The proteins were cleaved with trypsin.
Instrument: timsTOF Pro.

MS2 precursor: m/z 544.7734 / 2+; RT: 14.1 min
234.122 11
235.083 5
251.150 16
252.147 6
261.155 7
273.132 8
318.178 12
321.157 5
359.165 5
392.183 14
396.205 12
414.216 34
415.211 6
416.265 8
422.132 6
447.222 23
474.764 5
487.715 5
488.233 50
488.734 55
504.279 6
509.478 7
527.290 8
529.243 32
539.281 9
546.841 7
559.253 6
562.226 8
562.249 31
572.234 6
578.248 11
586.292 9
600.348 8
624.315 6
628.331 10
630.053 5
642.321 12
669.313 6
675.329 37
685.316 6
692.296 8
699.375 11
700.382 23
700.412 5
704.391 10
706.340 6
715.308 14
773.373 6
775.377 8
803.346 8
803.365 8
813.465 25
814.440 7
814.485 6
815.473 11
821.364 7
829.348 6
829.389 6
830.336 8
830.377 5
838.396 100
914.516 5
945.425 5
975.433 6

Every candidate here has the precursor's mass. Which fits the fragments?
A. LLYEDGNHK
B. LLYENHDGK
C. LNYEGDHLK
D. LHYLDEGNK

Candidate D, LHYLDEGNK.

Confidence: very high
Explained peaks:
838.40  y7
488.73  y8(2+) isotope
488.23  y8(2+)
675.33  y6
414.22  b3
529.24  HYLD internal
562.25  y5
447.22  y4
251.15  b2
392.18  YLD internal
396.21  b3-H2O
318.18  y3
642.32  b5
527.29  b4
821.36  y7-NH3
261.16  y2
624.32  b5-H2O